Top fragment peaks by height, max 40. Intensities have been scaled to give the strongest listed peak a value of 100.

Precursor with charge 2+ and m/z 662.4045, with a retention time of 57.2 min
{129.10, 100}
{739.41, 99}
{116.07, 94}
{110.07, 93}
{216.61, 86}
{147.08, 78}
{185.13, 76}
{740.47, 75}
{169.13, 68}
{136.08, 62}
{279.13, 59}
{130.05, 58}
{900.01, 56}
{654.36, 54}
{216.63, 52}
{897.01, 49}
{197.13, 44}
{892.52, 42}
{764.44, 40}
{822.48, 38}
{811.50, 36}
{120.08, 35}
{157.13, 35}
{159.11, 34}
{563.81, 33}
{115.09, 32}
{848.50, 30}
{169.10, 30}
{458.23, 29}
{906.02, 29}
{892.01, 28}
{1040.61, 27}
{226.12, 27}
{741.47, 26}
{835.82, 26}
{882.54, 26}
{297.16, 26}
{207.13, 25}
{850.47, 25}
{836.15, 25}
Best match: LAVGTAAPALALGAK
Assignment confidence: probable
Close rivals: none in contention
Precursor mass error: +1.7 ppm | Residues whose order the peaks leave open: L1-A2, G4-T5, P8-K15
Ions assigned:
129.10	y1-H2O
157.13	a2
185.13	b2
740.47	y8
811.50	y9
882.54	y10
1040.61	y12

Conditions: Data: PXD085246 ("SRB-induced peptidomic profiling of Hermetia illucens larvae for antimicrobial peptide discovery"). Biological source: Hermetia illucens. The study looks for antimicrobial peptides that black soldier fly larvae make when challenged with the sulfate-reducing bacterium Desulfovibrio vulgaris. Fifth-instar larvae injected with D. vulgaris were compared with untreated control larvae by peptidomics, and upregulated peptides were screened as antimicrobial candidates. Sample details: material: whole larvae; time: fifth-instar larvae, 24 h after challenge; treatment: untreated control; extract: 8 M urea lysate, ultrafiltration filtrate (peptides). No protease was used to prepare these peptides. Instrument: Q Exactive HF-X, HCD.